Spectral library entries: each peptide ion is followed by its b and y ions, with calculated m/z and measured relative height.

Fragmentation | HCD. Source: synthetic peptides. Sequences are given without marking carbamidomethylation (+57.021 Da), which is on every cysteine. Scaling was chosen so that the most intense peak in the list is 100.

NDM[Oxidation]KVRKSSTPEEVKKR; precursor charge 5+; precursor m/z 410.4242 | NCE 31
152.1106 (1) <y2²⁺>
175.1190 (15) <y1>
216.1581 (3) <y3²⁺>
230.0771 (2) <b2>
265.6923 (24) <y4²⁺>
295.8433 (24) <y7³⁺>
303.2139 (15) <y2>
330.2136 (6) <y5²⁺>
377.1125 (1) <b3>
388.5328 (1) <b10³⁺>
394.7349 (13) <y6²⁺>
430.2455 (1) <y11³⁺>
431.3089 (20) <y3>
443.2613 (100) <y7²⁺>
463.8979 (1) <b12³⁺>
488.2556 (2) <b8²⁺>
493.7851 (4) <y8²⁺>
515.3020 (5) <y13³⁺>
530.3773 (9) <y4>
537.3011 (1) <y9²⁺>
558.0003 (7) <y14³⁺>
580.8171 (2) <y10²⁺>
582.2955 (1) <b10²⁺>
607.0121 (1) <y15³⁺>
659.4199 (12) <y5>
788.4625 (8) <y6>
885.5153 (1) <y7>

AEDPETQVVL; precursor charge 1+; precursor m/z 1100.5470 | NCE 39
201.0870 (65) <b2>
231.1703 (10) <y2>
316.1139 (100) <b3>
413.1667 (18) <b4>
542.2093 (30) <b5>
643.2570 (35) <b6>
771.3156 (40) <b7>

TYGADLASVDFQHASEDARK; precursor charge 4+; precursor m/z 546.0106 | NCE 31
147.1128 (2) <y1>
187.6292 (1) <y3²⁺>
265.1183 (17) <b2>
303.2139 (1) <y2>
322.1397 (5) <b3>
374.2510 (38) <y3>
393.1768 (5) <b4>
435.2057 (2) <y11³⁺>
457.2279 (21) <y8²⁺>
468.2285 (4) <y12³⁺>
489.2780 (4) <y4>
497.2392 (1) <y13³⁺>
508.2038 (19) <b5>
521.2573 (8) <y9²⁺>
594.7914 (34) <y10²⁺>
618.3206 (7) <y5>
621.2878 (15) <b6>
652.3049 (100) <y11²⁺>
692.3250 (4) <b7>
701.8391 (35) <y12²⁺>
705.3526 (22) <y6>
745.3552 (94) <y13²⁺>
776.3897 (29) <y7>
779.3570 (3) <b8>
780.8737 (47) <y14²⁺>
837.4157 (6) <y15²⁺>
894.9292 (7) <y16²⁺>
913.4486 (28) <y8>
1041.5072 (5) <y9>
1303.6025 (2) <y11>

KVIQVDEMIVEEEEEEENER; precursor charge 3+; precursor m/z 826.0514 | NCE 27
175.1190 (90) <y1>
228.1707 (26) <b2>
304.1616 (12) <y2>
341.2547 (21) <b3>
418.2045 (30) <y3>
472.2495 (16) <b8²⁺>
528.7916 (23) <b9²⁺>
547.2471 (42) <y4>
578.3257 (21) <b10²⁺>
642.8470 (14) <b11²⁺>
676.2897 (56) <y5>
707.3683 (13) <b12²⁺>
771.8896 (16) <b13²⁺>
812.4512 (40) <b7>
934.3748 (64) <y7>
943.4918 (88) <b8>
1056.5758 (100) <b9>
1063.4175 (39) <y8>
1155.6442 (39) <b10>
1192.4601 (26) <y9>
1284.6868 (16) <b11>
1321.5026 (22) <y10>

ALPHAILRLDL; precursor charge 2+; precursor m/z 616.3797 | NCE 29
132.1019 (1) <y1>
185.1284 (3) <b2>
247.1288 (1) <y2>
282.1812 (1) <b3>
360.2129 (1) <y3>
419.2401 (3) <b4>
436.7769 (1) <b8²⁺>
475.7927 (16) <y8²⁺>
490.2773 (2) <b5>
493.3189 (1) <b9²⁺>
516.3140 (2) <y4>
524.3191 (100) <y9²⁺>
550.8324 (2) <b10²⁺>
580.8611 (2) <y10²⁺>
603.3613 (1) <b6>
629.3981 (4) <y5>
716.4454 (1) <b7>
742.4822 (7) <y6>
813.5193 (19) <y7>
950.5782 (5) <y8>
1047.6310 (8) <y9>

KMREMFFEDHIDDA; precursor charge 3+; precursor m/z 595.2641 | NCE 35
205.0819 (93) <y2>
260.1427 (3) <b2>
273.1469 (15) <b4²⁺>
320.1089 (23) <y3>
338.6671 (28) <b5²⁺>
412.2013 (46) <b6²⁺>
416.2438 (9) <b3>
433.1929 (7) <y4>
481.1985 (50) <y8²⁺>
485.7355 (20) <b7²⁺>
545.2864 (13) <b4>
550.2568 (12) <b8²⁺>
570.2518 (23) <y5>
607.7703 (61) <b9²⁺>
676.2997 (100) <b10²⁺>
685.2787 (15) <y6>
732.8417 (8) <b11²⁺>
762.8248 (2) <y12²⁺>
790.3552 (21) <b12²⁺>
814.3214 (18) <y7>
823.3953 (27) <b6>
828.3451 (13) <y13²⁺>
847.8687 (10) <b13²⁺>
961.3898 (18) <y8>
970.4637 (9) <b7>
1099.5063 (7) <b8>
1108.4581 (3) <y9>
1214.5333 (10) <b9>

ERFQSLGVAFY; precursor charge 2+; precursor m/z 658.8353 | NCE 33
182.0812 (27) <y1>
286.1510 (2) <b2>
329.1496 (39) <y2>
381.2007 (1) <b6²⁺>
400.1867 (2) <y3>
409.7114 (7) <b7²⁺>
433.2194 (1) <b3>
459.2456 (5) <b8²⁺>
494.7642 (1) <b9²⁺>
561.2780 (5) <b4>
648.3100 (5) <b5>
761.3940 (10) <b6>
818.4155 (48) <b7>
917.4839 (47) <b8>
988.5211 (100) <b9>
1135.5895 (16) <b10>

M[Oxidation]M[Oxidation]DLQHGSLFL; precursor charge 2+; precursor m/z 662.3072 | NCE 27
132.1019 (24) <y1>
279.1703 (100) <y2>
295.0781 (17) <b2>
392.2544 (3) <y3>
394.6569 (3) <b6²⁺>
410.1050 (11) <b3>
423.1677 (9) <b7²⁺>
466.6837 (75) <b8²⁺>
523.2257 (92) <b9²⁺>
588.7896 (8) <y10²⁺>
596.7599 (51) <b10²⁺>
651.2477 (6) <b5>
673.3668 (11) <y6>
788.3066 (11) <b6>
801.4254 (4) <y7>
845.3281 (6) <b7>
914.5094 (7) <y8>
932.3600 (36) <b8>
1029.5364 (32) <y9>
1045.4441 (95) <b9>
1176.5718 (6) <y10>
1192.5126 (15) <b10>

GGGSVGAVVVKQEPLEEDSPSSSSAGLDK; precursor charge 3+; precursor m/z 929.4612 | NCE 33
147.1128 (10) <y1>
172.0717 (4) <b3>
259.1037 (58) <b4>
262.1397 (22) <y2>
358.1721 (23) <b5>
375.2238 (7) <y3>
415.1936 (3) <b6>
432.2453 (36) <y4>
474.7353 (18) <y10²⁺>
486.2307 (16) <b7>
503.2824 (20) <y5>
585.2991 (15) <b8>
590.3144 (26) <y6>
677.3464 (21) <y7>
684.3675 (11) <b9>
754.4094 (5) <b16²⁺>
764.3785 (20) <y8>
783.4359 (5) <b10>
809.8758 (7) <y16²⁺>
851.4105 (14) <y9>
911.5309 (2) <b11>
948.4633 (100) <y10>
1002.4738 (9) <y19²⁺>
1035.4952 (29) <y11>
1039.5895 (5) <b12>
1052.0081 (4) <y20²⁺>
1101.5422 (5) <y21²⁺>
1142.5507 (3) <b24²⁺>
1150.5222 (17) <y12>
1151.0764 (4) <y22²⁺>
1168.6321 (16) <b13>
1206.5798 (3) <b26²⁺>
1215.1057 (8) <y24²⁺>
1279.5648 (14) <y13>
1408.6074 (9) <y14>
1521.6915 (3) <y15>
1618.7443 (18) <y16>
1747.7869 (4) <y17>

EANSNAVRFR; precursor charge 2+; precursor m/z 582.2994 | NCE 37
175.1190 (89) <y1>
201.0870 (41) <b2>
315.1299 (14) <b3>
322.1874 (47) <y2>
324.7007 (8) <y5²⁺>
381.7221 (14) <y6²⁺>
402.1619 (4) <b4>
425.2381 (28) <y7²⁺>
478.2885 (8) <y3>
482.2596 (40) <y8²⁺>
516.2049 (4) <b5>
517.7781 (100) <y9²⁺>
577.3569 (8) <y4>
587.2420 (8) <b6>
648.3940 (16) <y5>
762.4370 (18) <y6>
842.4115 (43) <b8>
849.4689 (20) <y7>
963.5119 (16) <y8>
989.4799 (14) <b9>

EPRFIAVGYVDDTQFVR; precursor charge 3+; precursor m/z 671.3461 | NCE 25
175.1190 (19) <y1>
227.1026 (1) <b2>
274.1874 (8) <y2>
325.6847 (1) <y5²⁺>
357.7003 (3) <b6²⁺>
383.1981 (1) <y6²⁺>
383.2037 (1) <b3>
407.2345 (3) <b7²⁺>
421.2558 (12) <y3>
435.7452 (10) <b8²⁺>
490.2458 (16) <y8²⁺>
517.2769 (28) <b9²⁺>
549.3143 (13) <y4>
566.8111 (6) <b10²⁺>
571.7775 (5) <y9²⁺>
600.2882 (3) <y10²⁺>
624.3246 (3) <b11²⁺>
643.3562 (11) <b5>
650.3621 (22) <y5>
714.3933 (22) <b6>
732.3619 (2) <b13²⁺>
765.3890 (25) <y6>
813.4617 (19) <b7>
870.4832 (38) <b8>
880.4159 (100) <y7>
919.4596 (2) <b16²⁺>
979.4843 (30) <y8>
1033.5465 (38) <b9>
1132.6150 (2) <b10>
1142.5476 (4) <y9>
1199.5691 (12) <y10>

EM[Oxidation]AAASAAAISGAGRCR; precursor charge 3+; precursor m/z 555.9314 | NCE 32
175.1190 (3) <y1>
277.0853 (6) <b2>
348.1224 (3) <b3>
382.1850 (1) <y7²⁺>
419.1595 (1) <b4>
438.7271 (1) <y8²⁺>
474.2456 (4) <y9²⁺>
509.7642 (10) <y10²⁺>
545.2827 (17) <y11²⁺>
588.7988 (61) <y12²⁺>
624.3173 (85) <y13²⁺>
659.8359 (50) <y14²⁺>
676.3307 (1) <y6>
695.3544 (100) <y15²⁺>
746.3376 (5) <b16²⁺>
763.3628 (3) <y7>
768.8721 (2) <y16²⁺>
947.4839 (1) <y9>